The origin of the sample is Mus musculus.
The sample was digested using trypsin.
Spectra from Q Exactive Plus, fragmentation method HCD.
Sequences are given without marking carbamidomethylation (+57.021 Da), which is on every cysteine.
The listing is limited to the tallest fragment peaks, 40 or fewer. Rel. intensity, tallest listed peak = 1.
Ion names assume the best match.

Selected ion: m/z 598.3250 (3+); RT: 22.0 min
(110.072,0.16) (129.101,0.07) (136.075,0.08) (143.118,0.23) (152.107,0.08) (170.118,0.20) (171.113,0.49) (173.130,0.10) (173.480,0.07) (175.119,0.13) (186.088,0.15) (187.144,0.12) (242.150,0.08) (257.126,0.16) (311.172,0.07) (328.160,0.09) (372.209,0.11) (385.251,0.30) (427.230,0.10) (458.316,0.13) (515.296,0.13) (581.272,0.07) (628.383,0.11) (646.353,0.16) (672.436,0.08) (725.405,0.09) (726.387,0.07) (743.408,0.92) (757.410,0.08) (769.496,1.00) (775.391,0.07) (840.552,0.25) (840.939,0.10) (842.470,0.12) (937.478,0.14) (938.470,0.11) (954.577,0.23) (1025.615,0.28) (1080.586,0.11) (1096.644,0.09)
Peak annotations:
y6: 646.35
y7: 743.41
y7++: 372.21
y8: 842.47
y10: 1080.59
b2: 171.11
y1-H2O: 129.10
y7-NH3: 726.39
a2: 143.12
internal VPGG: 311.17
imm H: 110.07
Putative peptide: IGSLDNITHVPGGGNK(hib)K, about even